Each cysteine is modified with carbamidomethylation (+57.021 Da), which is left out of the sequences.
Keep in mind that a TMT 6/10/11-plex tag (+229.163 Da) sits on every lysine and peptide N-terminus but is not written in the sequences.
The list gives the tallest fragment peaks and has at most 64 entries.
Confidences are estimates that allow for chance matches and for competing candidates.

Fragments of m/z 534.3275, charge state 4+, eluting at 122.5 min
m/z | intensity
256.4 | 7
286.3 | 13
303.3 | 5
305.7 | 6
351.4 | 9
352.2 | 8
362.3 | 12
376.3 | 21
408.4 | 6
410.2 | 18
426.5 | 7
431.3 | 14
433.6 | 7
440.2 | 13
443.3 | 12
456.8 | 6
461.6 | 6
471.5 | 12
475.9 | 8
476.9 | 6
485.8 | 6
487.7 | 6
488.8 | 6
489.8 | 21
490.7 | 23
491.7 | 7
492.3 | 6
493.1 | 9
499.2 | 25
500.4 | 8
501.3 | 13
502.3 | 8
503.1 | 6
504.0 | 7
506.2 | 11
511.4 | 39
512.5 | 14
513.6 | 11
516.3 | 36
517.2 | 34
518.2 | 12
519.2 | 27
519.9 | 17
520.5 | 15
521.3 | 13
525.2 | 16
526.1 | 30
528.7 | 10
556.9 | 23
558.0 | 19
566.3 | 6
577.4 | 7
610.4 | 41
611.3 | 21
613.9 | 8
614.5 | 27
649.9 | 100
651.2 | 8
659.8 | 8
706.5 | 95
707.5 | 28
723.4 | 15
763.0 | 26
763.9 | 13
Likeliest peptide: NKGQDLLALIVAQHR
ID confidence: 0.99
Chemical formula: C89[13C]8H166N26[15N]2O25
Calculated mass: 2133.2788 Da
Explained intensity: 33%
Bond coverage: 7 of 14
From protein: Chromodomain-helicase-DNA-binding protein 1-like (CHD1L, Q86WJ1)
Order taken from the database: N1-K2, G3-D5, V11-A12, Q13-R15
What each peak is:
b2++: 351.4
y3+: 440.2
b5++: 501.3
y5+: 610.4
y5+ iso1: 611.3
b7++: 614.5
b8++: 649.9
b9++: 706.5
y6+: 723.4
b10++: 763.0

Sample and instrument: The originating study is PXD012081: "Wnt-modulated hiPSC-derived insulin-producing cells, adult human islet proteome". Taxon: Homo sapiens. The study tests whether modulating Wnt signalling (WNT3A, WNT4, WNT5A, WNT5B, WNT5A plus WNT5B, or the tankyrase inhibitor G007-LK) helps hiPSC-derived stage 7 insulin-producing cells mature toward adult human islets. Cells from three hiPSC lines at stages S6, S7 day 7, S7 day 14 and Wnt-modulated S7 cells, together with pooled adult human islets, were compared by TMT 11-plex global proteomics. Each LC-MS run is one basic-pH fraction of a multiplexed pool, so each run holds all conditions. The sample: run type: fraction series; material: hiPSC-derived pancreatic endocrine cells and adult pancreatic islets (mixed in TMT pool); extract: basic pH reversed-phase peptide fraction. Digestion protease: trypsin. The instrument in this experiment was Orbitrap Fusion; ions were fragmented by CID. Fragments were measured at unit resolution, so match them within 0.5 m/z.